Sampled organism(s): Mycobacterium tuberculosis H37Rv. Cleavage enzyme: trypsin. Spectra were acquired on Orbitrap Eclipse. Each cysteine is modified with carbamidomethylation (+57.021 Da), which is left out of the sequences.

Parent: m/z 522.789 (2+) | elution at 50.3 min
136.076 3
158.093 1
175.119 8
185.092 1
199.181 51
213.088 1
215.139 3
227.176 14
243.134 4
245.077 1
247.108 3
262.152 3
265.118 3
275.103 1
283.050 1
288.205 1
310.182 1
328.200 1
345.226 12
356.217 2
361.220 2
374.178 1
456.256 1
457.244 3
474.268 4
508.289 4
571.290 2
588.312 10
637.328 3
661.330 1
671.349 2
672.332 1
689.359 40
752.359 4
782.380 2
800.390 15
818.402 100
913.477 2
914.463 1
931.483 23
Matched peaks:
mz,ion
175.119,y1
288.205,y2
345.226,y3
474.268,y4
588.312,y5
689.359,y6
818.402,y7
931.483,y8
227.176,b2
356.217,b3
158.093,y1-NH3
328.200,y3-NH3
456.256,y4-H2O
457.244,y4-NH3
571.290,y5-NH3
671.349,y6-H2O
672.332,y6-NH3
800.390,y7-H2O
913.477,y8-H2O
914.463,y8-NH3
199.181,a2
215.139,internal LE-CO
243.134,internal LE
Potential peptides:
#1 LLETNEGLR (confidence 99%)
Elemental formula: C44H77N13O16 | Calculated mass: 1043.5611 Da | Share of listed intensity explained: 89% | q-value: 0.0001 | From protein: ESX-1 secretion system protein EccA1 (eccA1, P9WPH9) | Taxon: Mycobacterium tuberculosis
Likely interfering peptide: EYDEFVSR (2+), giving y2 262.152, y3 361.220, y4 508.289, y5 637.328, y6 752.359